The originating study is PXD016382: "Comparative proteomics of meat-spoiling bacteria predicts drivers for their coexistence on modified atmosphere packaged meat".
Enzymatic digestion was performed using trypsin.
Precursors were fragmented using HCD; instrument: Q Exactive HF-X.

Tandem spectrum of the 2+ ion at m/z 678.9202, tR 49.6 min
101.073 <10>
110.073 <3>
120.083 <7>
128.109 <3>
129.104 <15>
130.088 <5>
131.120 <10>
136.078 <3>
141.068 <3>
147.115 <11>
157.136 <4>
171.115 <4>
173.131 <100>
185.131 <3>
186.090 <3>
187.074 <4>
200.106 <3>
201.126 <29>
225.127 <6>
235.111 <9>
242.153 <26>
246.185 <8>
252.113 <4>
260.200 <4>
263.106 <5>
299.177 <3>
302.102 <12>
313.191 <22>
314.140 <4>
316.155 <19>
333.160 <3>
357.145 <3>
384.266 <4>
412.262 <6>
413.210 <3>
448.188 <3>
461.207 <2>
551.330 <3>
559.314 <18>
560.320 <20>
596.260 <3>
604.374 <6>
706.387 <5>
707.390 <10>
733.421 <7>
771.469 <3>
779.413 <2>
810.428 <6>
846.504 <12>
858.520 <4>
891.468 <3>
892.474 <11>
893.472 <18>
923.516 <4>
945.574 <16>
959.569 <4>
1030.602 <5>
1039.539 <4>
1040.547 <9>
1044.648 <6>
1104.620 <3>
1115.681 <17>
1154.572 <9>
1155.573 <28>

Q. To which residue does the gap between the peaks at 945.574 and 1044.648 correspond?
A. The peaks are 99.074 apart, matching valine (V) with residue mass 99.068.

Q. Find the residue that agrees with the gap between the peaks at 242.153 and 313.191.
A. The gap comes to 71.038. The residue that fits is alanine (A), residue mass 71.037.

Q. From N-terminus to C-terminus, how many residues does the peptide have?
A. The peptide has 13 residues.

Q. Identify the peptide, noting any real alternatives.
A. LQAVVIEGSTVLK - 0.99

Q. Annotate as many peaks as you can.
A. {"imm(Q)": 101.073, "y1-18": 129.104, "y1-17": 130.088, "y1": 147.115, "b2-17": 225.127, "b2": 242.153, "y2": 260.200, "int. QAV": 299.177, "b3": 313.191, "a4": 384.266, "b4": 412.262, "y6": 604.374, "y7": 733.421, "y8": 846.504, "y9": 945.574, "y10": 1044.648, "y11": 1115.681}
Likely also present: TVDFGQFPTDVK (2+), giving b2 201.126, y2 246.185, b3 316.155, y5 559.314, y6 706.387, y8 891.468